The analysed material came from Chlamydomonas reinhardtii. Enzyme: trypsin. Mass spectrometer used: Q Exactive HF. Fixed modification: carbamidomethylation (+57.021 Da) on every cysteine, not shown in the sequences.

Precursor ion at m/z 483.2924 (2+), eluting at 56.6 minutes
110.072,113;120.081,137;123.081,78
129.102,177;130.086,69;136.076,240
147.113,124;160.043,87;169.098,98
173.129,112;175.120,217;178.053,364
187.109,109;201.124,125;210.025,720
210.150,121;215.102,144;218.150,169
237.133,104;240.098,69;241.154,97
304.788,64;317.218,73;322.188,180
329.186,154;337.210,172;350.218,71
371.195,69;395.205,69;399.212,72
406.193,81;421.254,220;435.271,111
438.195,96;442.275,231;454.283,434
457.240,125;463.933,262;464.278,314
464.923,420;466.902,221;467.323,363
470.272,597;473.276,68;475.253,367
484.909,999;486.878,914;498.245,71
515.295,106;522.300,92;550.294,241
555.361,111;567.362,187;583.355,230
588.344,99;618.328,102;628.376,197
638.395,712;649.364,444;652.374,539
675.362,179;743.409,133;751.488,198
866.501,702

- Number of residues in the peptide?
  9 amino acid residues.

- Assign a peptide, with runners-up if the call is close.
  VDLALHVAK (confidence 0.99)

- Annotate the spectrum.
  imm H: 110.072
y1-H2O: 129.102
y1-NH3: 130.086
y1: 147.113
a2: 187.109
y2-NH3: 201.124
b2: 215.102
y2: 218.150
y3: 317.218
int(ALH): 322.188
int(LHV): 350.218
int(ALHV): 421.254
int(LALH): 435.271
y4: 454.283
y5: 567.362
y6: 638.395
b6: 649.364
y7: 751.488
y8: 866.501